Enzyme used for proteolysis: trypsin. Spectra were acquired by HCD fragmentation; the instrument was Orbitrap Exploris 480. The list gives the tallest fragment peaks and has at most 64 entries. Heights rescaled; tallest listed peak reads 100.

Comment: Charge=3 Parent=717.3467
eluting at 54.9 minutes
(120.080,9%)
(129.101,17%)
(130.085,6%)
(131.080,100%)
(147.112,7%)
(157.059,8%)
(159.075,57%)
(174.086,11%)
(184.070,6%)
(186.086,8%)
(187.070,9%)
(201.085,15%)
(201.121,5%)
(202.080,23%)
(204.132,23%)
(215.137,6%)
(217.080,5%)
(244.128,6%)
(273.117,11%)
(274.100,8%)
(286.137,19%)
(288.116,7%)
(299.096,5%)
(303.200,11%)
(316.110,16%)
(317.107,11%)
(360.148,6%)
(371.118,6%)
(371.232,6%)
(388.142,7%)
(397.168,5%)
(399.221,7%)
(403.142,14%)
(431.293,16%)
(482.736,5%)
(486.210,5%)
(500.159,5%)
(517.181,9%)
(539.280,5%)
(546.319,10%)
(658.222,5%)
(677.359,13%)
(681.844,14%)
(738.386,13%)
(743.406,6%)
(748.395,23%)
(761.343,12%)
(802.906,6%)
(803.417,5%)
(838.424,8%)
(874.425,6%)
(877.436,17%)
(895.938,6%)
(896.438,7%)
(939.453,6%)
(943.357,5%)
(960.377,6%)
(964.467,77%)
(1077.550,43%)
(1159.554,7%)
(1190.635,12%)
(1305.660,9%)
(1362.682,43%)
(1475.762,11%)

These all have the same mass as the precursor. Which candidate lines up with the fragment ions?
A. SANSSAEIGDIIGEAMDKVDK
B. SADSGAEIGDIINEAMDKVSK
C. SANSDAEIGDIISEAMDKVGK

C fits best. The b and y ions that match come to 6 for A, 5 for B and 26 for C.

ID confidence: high
Fragment ions: 129.10: y1-H2O, 130.09: y1-NH3, 131.08: a2, 147.11: y1, 159.08: b2, 174.09: int NS-CO, 184.07: int NS-H2O, 186.09: int AN, 187.07: int DA, 201.09: int AE, 201.12: int IS, 202.08: int NS, 204.13: y2, 217.08: int SE, 244.13: int DK, 273.12: b3, 274.10: int SDA, 286.14: int IGD, 288.12: int SEA, 299.10: int NSD-H2O, 303.20: y3, 316.11: int DAE, 317.11: int NSD, 360.15: b4, 388.14: int ANSD, 399.22: int IGDI, 403.14: int SDAE, 431.29: y4, 482.74: y9++, 539.28: y10++, 546.32: y5, 658.22: b7-NH3, 677.36: y6, 681.84: y13++, 738.39: y14++, 748.40: y7, 802.91: y15++, 838.42: y16++, 877.44: y8, 895.94: y17++, 896.44: y17++ isotope, 939.45: y18++, 943.36: b10-NH3, 960.38: b10, 964.47: y9, 1077.55: y10, 1190.64: y11, 1305.66: y12, 1362.68: y13, 1475.76: y14